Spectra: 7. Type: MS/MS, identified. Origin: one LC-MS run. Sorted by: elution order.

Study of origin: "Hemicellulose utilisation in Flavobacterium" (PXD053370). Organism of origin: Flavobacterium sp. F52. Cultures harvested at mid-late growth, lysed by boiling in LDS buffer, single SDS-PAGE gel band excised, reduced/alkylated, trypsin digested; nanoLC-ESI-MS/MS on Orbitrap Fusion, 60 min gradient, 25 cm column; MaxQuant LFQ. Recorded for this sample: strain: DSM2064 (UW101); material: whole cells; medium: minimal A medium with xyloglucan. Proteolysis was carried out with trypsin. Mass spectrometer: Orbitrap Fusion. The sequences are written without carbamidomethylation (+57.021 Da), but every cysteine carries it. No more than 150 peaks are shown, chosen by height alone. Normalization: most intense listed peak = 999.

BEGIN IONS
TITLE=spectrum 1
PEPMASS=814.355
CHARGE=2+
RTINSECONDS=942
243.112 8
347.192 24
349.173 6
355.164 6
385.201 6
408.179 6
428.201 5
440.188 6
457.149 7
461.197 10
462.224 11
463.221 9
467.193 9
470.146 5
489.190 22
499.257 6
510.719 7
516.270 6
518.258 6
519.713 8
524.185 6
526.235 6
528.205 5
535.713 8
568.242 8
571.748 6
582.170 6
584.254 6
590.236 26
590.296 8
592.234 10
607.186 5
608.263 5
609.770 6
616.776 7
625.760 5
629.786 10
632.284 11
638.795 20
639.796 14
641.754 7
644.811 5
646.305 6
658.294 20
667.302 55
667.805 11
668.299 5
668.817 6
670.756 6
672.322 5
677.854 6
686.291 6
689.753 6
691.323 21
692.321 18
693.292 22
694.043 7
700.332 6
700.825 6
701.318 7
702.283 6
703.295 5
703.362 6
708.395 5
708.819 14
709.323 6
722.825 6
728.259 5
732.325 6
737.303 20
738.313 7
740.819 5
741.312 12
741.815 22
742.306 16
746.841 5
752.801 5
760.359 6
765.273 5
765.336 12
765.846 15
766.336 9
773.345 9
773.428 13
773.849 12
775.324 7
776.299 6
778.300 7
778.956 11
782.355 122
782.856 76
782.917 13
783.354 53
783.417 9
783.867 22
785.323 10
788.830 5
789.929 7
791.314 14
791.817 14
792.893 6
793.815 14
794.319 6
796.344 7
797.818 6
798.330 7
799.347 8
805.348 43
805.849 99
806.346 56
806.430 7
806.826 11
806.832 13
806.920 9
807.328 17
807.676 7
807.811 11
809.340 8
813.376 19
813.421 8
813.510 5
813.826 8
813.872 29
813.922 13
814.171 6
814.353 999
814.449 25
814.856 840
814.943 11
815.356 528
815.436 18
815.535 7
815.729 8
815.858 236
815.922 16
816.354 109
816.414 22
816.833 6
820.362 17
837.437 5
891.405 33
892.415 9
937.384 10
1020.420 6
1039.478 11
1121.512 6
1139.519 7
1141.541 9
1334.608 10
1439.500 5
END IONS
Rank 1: FM(ox)GHTFAETQDEAK - 0.99
Share of listed intensity explained: 71%
Backbone bonds with an ion: 12 of 13
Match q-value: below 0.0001
Neutral mass: 1626.695 Da
Fragment annotation: y3+ (347.192); a4+ (461.197); y4+ (462.224); b4+ (489.190); b9-H2O++ (510.719); b9++ (519.713); b5+ (590.236); y11-H2O++ (629.786); y11++ (638.795); y12-H2O++ (658.294); y12++ (667.302); y12++ M+1 (667.805); y6+ (691.323); y6+ M+1 (692.321); y13-CH4SO++ (708.819); y13-CH4SO++ M+1 (709.323); b6+ (737.303); b6+ M+1 (738.313); y13++ (740.819); b13++ (741.312); b13++ M+1 (741.815); parent-CH4SO++ (782.355); parent-CH4SO++ M+1 (782.856); parent-CH4SO++ M+2 (783.354); parent-H2O++ (805.348); parent-NH3++ (805.849); parent-NH3++ M+1 (806.346); parent++ (814.353); parent++ M+1 (814.856); parent++ M+2 (815.356); y7+ (820.362); y8+ (891.405); y8+ M+1 (892.415); b8+ (937.384); b9-H2O+ (1020.420); y10-H2O+ (1121.512); y10+ (1139.519)

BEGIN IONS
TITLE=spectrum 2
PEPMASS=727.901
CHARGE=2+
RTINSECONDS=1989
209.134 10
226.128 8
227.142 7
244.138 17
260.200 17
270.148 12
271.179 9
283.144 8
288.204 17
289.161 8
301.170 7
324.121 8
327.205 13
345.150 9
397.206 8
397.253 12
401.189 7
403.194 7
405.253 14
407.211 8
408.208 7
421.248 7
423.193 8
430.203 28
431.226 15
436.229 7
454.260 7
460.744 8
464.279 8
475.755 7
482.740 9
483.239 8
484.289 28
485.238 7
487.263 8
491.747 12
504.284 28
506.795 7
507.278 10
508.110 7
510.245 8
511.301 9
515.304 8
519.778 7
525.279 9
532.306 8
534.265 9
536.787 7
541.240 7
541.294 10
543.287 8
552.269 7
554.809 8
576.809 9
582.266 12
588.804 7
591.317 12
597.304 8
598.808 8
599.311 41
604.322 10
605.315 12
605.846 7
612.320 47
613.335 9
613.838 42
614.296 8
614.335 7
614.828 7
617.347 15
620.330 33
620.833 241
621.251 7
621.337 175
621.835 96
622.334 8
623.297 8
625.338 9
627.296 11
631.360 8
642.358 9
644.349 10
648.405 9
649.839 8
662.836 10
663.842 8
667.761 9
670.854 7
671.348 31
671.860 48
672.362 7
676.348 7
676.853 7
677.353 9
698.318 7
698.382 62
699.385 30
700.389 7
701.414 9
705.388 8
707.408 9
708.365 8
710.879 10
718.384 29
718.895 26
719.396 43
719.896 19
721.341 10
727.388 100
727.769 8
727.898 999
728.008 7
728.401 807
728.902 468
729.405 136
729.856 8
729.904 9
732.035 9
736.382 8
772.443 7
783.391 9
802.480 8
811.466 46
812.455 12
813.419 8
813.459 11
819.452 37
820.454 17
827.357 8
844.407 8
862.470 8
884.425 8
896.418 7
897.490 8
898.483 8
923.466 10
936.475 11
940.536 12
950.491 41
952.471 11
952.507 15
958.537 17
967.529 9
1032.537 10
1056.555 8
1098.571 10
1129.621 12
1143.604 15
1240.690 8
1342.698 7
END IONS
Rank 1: ITPANFIVDSHIK - 0.99
Share of listed intensity explained: 71%
Backbone bonds with an ion: 11 of 12
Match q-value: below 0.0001
Neutral mass: 1453.787 Da
Fragment annotation: y2+ (260.200); y3+ (397.253); y4+ (484.289); y9++ (536.787); y5+ (599.311); y11-NH3++ (612.320); y11++ (620.833); y11++ M+1 (621.337); y11++ M+2 (621.835); y11++ M+3 (622.334); internal PANFIV (642.358); b6+ (644.349); y12-NH3++ (662.836); y12++ (671.348); y6+ (698.382); y6+ M+1 (699.385); y6+ M+2 (700.389); parent-H2O++ (718.895); parent-NH3++ (719.396); parent-NH3++ M+1 (719.896); parent++ (727.898); parent++ M+1 (728.401); parent++ M+2 (728.902); parent++ M+3 (729.405); y7+ (811.466); y8-H2O+ (940.536); y8+ (958.537); y10+ (1143.604); y11+ (1240.690)

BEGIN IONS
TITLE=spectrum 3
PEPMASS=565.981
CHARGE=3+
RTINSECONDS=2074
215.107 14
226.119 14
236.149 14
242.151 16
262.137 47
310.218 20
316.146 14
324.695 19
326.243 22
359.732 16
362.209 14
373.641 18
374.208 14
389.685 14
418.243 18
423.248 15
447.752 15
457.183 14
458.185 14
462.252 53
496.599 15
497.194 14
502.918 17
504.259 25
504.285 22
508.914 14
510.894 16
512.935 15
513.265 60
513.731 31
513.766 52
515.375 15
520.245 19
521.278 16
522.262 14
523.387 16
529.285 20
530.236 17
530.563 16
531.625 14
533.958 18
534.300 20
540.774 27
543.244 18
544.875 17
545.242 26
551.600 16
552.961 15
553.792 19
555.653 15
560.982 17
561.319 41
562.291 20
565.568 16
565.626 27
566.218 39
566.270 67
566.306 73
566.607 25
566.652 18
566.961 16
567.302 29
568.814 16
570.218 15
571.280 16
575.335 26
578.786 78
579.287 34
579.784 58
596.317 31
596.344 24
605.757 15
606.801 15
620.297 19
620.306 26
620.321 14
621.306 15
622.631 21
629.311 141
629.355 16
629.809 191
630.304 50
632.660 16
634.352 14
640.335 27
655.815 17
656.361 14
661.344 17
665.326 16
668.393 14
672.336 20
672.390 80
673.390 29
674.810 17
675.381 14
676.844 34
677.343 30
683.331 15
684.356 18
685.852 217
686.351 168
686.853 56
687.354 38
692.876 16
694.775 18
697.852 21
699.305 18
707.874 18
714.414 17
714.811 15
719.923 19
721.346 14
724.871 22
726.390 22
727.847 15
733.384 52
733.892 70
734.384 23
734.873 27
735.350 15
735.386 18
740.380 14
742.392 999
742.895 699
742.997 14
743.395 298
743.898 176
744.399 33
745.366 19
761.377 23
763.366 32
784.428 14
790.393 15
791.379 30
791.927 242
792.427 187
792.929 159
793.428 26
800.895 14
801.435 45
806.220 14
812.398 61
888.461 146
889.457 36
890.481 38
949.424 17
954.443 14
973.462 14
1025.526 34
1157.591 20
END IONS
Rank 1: IVLLTMHSEPLTVDK - 0.99
Share of listed intensity explained: 66%
Backbone bonds with an ion: 12 of 14
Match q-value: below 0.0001
Neutral mass: 1694.921 Da
Fragment annotation: y2+ (262.137); b3+ (326.243); internal TMHS (457.183); y4+ (462.252); y9-H2O++ (504.259); y9++ (513.265); y9++ M+1 (513.766); y5+ (575.335); y10++ (578.786); y10++ M+1 (579.287); y11-H2O++ (620.306); y11++ (629.311); y11++ M+1 (629.809); y6+ (672.390); y6+ M+1 (673.390); y12-H2O++ (676.844); y12-H2O++ M+1 (677.343); y12++ (685.852); y12++ M+1 (686.351); y12++ M+2 (686.853); y12++ M+3 (687.354); y13-H2O++ (733.384); y13-H2O++ M+1 (733.892); y13++ (742.392); y13++ M+1 (742.895); y13++ M+2 (743.395); y13++ M+3 (743.898); y14++ (791.927); y14++ M+1 (792.427); y14++ M+2 (792.929); y14++ M+3 (793.428); y7+ (801.435); y8+ (888.461); y8+ M+1 (889.457); y9+ (1025.526)

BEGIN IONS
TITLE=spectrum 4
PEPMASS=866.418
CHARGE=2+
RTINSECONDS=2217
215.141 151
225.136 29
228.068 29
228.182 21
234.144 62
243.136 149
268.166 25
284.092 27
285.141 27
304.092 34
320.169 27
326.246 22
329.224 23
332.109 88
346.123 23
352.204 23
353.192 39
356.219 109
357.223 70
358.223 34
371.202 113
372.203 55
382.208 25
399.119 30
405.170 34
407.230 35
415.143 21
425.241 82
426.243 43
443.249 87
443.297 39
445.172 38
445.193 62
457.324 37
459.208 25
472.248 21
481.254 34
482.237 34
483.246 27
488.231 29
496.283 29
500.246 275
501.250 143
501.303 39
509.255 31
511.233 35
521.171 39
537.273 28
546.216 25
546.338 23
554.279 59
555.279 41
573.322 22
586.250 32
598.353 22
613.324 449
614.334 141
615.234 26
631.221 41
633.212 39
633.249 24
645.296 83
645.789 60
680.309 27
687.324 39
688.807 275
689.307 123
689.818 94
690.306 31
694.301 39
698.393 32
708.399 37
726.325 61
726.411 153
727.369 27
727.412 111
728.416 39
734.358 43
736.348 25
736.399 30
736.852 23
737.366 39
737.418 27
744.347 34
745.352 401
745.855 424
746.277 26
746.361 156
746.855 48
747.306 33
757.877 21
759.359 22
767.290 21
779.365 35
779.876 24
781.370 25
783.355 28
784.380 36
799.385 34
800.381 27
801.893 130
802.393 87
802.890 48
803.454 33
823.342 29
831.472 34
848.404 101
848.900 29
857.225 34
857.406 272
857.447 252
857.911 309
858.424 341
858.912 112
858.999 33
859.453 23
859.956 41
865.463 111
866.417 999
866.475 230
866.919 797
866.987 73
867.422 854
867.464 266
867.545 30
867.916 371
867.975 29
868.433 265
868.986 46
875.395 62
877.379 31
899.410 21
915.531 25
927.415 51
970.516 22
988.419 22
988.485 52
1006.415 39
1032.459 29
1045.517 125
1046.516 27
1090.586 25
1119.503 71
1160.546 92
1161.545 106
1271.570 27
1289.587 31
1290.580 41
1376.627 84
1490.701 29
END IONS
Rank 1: ELLSEDGMMIIEHSK - 0.99
Share of listed intensity explained: 65%
Backbone bonds with an ion: 13 of 14
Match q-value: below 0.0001
Neutral mass: 1730.821 Da
Fragment annotation: a2+ (215.141); y2+ (234.144); b2+ (243.136); internal SED (332.109); y3-H2O+ (353.192); b3+ (356.219); y3+ (371.202); y3+ M+1 (372.203); b4-H2O+ (425.241); b4-H2O+ M+1 (426.243); b4+ (443.249); internal LSED (445.193); y4-H2O+ (482.237); y4+ (500.246); y4+ M+1 (501.250); b5-H2O+ (554.279); b5-H2O+ M+1 (555.279); y5+ (613.324); y11++ (645.296); y12-NH3++ (680.309); b6+ (687.324); y12++ (688.807); y12++ M+1 (689.307); y6-H2O+ (708.399); b7-H2O+ (726.325); y6+ (726.411); y6+ M+1 (727.412); y6+ M+2 (728.416); y13-H2O++ (736.348); y13-H2O++ M+1 (736.852); b7+ (744.347); y13++ (745.352); y13++ M+1 (745.855); y13++ M+2 (746.361); y14++ (801.893); y14++ M+1 (802.393); y14++ M+2 (802.890); parent-H2O++ (857.406); y7+ (857.447); parent-H2O++ M+1 (857.911); parent++ (866.417); parent++ M+1 (866.919); parent++ M+2 (867.422); b8+ (875.395); b9-H2O+ (988.419); y8+ (988.485); b9+ (1006.415); y9+ (1045.517); y9+ M+1 (1046.516); b10+ (1119.503); y10+ (1160.546); y10+ M+1 (1161.545); y11-H2O+ (1271.570); y11+ (1289.587); y11+ M+1 (1290.580); y12+ (1376.627)

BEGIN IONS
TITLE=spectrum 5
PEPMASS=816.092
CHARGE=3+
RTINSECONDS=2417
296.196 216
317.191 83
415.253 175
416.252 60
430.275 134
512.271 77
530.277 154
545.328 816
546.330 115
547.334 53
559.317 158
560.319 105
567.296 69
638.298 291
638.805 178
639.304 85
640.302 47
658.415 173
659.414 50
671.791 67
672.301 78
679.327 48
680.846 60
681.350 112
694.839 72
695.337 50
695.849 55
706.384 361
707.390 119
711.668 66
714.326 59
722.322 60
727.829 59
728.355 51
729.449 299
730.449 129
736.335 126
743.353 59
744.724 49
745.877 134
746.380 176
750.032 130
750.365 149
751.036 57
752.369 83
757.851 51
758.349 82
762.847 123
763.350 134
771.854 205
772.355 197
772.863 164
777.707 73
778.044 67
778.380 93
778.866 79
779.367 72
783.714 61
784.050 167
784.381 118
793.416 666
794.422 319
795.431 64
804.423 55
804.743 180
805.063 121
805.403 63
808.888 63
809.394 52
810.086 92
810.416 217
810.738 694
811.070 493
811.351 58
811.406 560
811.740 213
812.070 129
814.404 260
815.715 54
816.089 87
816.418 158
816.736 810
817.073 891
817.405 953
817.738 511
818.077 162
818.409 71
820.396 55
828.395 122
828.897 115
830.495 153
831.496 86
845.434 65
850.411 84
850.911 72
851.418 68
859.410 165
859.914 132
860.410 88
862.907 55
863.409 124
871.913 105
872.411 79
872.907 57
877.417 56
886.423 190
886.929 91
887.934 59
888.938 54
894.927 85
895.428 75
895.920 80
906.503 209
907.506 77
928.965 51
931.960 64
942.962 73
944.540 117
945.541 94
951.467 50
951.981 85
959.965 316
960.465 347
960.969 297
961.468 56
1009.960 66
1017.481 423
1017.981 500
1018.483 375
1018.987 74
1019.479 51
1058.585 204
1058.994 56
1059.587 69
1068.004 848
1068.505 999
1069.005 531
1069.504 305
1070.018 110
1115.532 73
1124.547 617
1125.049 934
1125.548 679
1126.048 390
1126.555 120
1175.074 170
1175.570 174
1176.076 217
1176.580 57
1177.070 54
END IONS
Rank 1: EFIHFGLTSQDINNTAIPLSTK - 0.90
Share of listed intensity explained: 18%
Backbone bonds with an ion: 7 of 21
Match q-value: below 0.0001
Neutral mass: 2445.254 Da
Fragment annotation: y5+ (545.328); y5+ M+1 (546.330); y5+ M+2 (547.334); b11++ (638.298); b11++ M+1 (638.805); b11++ M+2 (639.304); y6+ (658.415); y6+ M+1 (659.414); b12++ (694.839); b12++ M+1 (695.337); y7+ (729.449); y7+ M+1 (730.449); b13-NH3++ (743.353); b14++ (808.888); b14++ M+1 (809.394); parent-H2O+++ (810.086); parent-NH3+++ (810.416); parent+++ (816.089); parent+++ M+1 (816.418); y8+ (830.495); y8+ M+1 (831.496); b15-H2O++ (850.411); b15-H2O++ M+1 (850.911); b15-H2O++ M+2 (851.418); b15++ (859.410); b15++ M+1 (859.914); b15++ M+2 (860.410); b16-NH3++ (886.423); b16-NH3++ M+1 (886.929); b16++ (894.927); b16++ M+1 (895.428); b17-NH3++ (942.962); y9+ (944.540); y9+ M+1 (945.541); b17++ (951.467); y18-NH3++ (951.981); y10+ (1058.585); y10+ M+1 (1059.587)
Likely co-fragmented peptide: VTLTDGSFHPVDSDALSFELAAR/3 at m/z 816.74, with y3+ (317.191); b4+ (415.253); y4+ (430.275); b5+ (530.277); y5+ (559.317); y6+ (706.384); y7+ (793.416); y8+ (906.503)

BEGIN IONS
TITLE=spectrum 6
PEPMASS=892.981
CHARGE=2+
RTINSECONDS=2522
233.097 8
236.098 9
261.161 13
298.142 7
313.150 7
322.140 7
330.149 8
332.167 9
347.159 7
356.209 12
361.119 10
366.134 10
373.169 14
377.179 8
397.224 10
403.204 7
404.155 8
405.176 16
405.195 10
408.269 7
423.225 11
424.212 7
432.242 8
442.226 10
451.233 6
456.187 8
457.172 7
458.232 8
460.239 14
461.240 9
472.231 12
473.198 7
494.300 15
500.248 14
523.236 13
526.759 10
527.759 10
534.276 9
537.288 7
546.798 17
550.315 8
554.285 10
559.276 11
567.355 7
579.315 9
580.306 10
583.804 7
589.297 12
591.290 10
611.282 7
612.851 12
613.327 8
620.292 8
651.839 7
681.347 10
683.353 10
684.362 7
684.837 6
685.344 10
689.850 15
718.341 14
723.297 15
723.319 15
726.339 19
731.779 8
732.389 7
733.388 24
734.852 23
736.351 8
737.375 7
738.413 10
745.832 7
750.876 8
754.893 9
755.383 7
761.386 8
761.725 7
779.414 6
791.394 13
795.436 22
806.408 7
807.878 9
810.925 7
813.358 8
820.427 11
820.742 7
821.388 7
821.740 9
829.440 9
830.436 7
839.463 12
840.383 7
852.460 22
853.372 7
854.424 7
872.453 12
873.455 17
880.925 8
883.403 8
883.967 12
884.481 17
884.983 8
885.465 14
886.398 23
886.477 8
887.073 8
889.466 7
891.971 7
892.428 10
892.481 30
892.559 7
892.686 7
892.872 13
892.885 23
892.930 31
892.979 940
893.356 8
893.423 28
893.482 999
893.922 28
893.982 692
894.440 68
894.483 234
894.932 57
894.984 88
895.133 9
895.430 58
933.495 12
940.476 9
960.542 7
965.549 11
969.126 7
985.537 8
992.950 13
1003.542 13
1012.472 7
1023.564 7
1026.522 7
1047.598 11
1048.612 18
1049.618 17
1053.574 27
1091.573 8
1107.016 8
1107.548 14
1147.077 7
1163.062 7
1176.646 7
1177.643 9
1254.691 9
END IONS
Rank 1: KQEFSISLGGPFSFIK - 0.99
Share of listed intensity explained: 66%
Backbone bonds with an ion: 8 of 15
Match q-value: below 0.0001
Neutral mass: 1783.947 Da
Fragment annotation: y4+ (494.300); b5+ (620.292); b13-NH3++ (681.347); b13++ (689.850); b6+ (733.388); y6+ (738.413); y7+ (795.436); b15-H2O++ (810.925); b7+ (820.427); y8+ (852.460); parent-H2O++ (883.967); parent-NH3++ (884.481); parent-NH3++ M+1 (884.983); parent++ (892.979); parent++ M+1 (893.482); parent++ M+2 (893.982); parent++ M+3 (894.483); b8+ (933.495); y9+ (965.549)

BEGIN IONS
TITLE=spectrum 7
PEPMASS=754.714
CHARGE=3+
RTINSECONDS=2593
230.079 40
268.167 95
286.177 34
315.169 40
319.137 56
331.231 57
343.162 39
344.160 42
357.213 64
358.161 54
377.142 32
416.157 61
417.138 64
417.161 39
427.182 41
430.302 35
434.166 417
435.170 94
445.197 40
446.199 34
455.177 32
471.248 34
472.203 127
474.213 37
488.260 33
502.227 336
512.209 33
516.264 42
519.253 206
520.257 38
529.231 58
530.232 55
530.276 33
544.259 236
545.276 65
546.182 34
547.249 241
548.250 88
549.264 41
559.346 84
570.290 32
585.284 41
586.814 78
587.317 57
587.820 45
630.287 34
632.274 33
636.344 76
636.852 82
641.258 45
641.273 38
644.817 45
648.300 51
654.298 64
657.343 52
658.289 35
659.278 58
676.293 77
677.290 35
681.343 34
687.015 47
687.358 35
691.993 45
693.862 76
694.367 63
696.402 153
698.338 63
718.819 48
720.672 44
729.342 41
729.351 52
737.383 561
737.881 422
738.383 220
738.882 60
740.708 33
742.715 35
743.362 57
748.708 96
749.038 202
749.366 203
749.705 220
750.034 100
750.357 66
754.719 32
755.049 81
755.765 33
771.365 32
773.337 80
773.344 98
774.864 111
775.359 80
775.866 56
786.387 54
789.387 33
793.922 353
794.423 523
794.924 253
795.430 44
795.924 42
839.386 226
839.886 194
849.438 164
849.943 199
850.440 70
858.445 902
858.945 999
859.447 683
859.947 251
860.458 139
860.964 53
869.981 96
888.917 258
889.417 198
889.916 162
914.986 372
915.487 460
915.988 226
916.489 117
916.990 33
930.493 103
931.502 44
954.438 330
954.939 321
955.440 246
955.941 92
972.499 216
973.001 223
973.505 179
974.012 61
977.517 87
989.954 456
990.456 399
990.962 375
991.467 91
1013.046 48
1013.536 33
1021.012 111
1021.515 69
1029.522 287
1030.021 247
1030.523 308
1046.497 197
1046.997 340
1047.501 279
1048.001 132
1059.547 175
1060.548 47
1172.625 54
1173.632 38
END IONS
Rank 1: GFNDIEISDVIEAYHEVAIK - 0.99
Share of listed intensity explained: 60%
Backbone bonds with an ion: 15 of 19
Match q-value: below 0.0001
Neutral mass: 2261.120 Da
Fragment annotation: internal ND (230.079); b3+ (319.137); y3+ (331.231); internal NDI (343.162); internal DIE (358.161); internal FND (377.142); b4-H2O+ (416.157); b4-NH3+ (417.138); y4+ (430.302); b4+ (434.166); b4+ M+1 (435.170); internal NDIE (472.203); a5+ (519.253); a5+ M+1 (520.257); y9++ (530.276); b5+ (547.249); b5+ M+1 (548.250); y5+ (559.346); y10++ (586.814); y11++ (636.344); y11++ M+1 (636.852); a6+ (648.300); b6-H2O+ (658.289); b6+ (676.293); y12++ (693.862); y12++ M+1 (694.367); y6+ (696.402); y13++ (737.383); y13++ M+1 (737.881); y13++ M+2 (738.383); y13++ M+3 (738.882); parent-H2O+++ (748.708); parent-NH3+++ (749.038); parent-NH3+++ M+1 (749.366); parent-NH3+++ M+2 (749.705); parent-NH3+++ M+3 (750.034); b7-H2O+ (771.365); y14++ (793.922); y14++ M+1 (794.423); y14++ M+2 (794.924); y14++ M+3 (795.430); y15-H2O++ (849.438); y15-H2O++ M+1 (849.943); y15-H2O++ M+2 (850.440); y15++ (858.445); y15++ M+1 (858.945); y15++ M+2 (859.447); y15++ M+3 (859.947); y16++ (914.986); y16++ M+1 (915.487); y16++ M+2 (915.988); y16++ M+3 (916.489); y8+ (930.493); y8+ M+1 (931.502); y17++ (972.499); y17++ M+1 (973.001); y17++ M+2 (973.505); y17++ M+3 (974.012); y18-NH3++ (1021.012); y18-NH3++ M+1 (1021.515); y18++ (1029.522); y18++ M+1 (1030.021); y18++ M+2 (1030.523); y9+ (1059.547); y9+ M+1 (1060.548); y10+ (1172.625); y10+ M+1 (1173.632)
Likely co-fragmented peptide: ATLAMVELEKEFENDFYSK/3 at m/z 755.36, with b3+ (286.177); b4+ (357.213); b6+ (587.317); y6+ (773.344)